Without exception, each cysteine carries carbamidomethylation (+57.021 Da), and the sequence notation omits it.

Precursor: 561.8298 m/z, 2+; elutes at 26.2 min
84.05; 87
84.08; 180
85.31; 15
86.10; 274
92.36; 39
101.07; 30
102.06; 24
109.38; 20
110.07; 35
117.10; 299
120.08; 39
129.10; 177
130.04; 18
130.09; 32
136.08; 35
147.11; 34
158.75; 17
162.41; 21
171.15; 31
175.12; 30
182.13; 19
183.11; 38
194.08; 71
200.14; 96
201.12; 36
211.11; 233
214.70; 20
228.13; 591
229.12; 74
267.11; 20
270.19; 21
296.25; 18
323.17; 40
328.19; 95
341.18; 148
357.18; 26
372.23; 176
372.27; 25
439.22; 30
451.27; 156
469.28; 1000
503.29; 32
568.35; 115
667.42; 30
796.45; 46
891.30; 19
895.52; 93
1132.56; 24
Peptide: VQVEVVPPGAK (0.99)
PTMs: none; Elemental formula: C51H87N13O15; Calculated monoisotopic mass: 1121.6445 Da; Precursor mass error: +0.5 ppm; Cleavages seen: 7 of 10; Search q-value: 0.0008; Source protein: Calpastatin (cast, A0ABM3DQ87); Species: Salmo salar; Measured neutral mass: 1121.645 Da; Order taken from the database: V1-Q2, P8-A10
Peaks accounted for:
E-H2O immonium 84.05
K-NH3 immonium 84.08
Q immonium 101.07
E immonium 102.06
y1-H2O 129.10
y1-NH3 130.09
y1 147.11
a2 200.14
y2-NH3 201.12
b2-NH3 211.11
b2 228.13
int VE 229.12
int PPGA 323.17
int VEV 328.19
int QVE 357.18
y4 372.23
b4-NH3 439.22
y5 469.28
y10-H2O^2 503.29
y6 568.35
y7 667.42
y8 796.45
y9 895.52

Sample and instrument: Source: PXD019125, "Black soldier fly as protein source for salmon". The biological source of the sample is Salmo salar. Recorded for this sample: material: skin mucus; time: 7 weeks of feeding. The digesting enzyme was trypsin. Spectra from Q Exactive, fragmentation method HCD.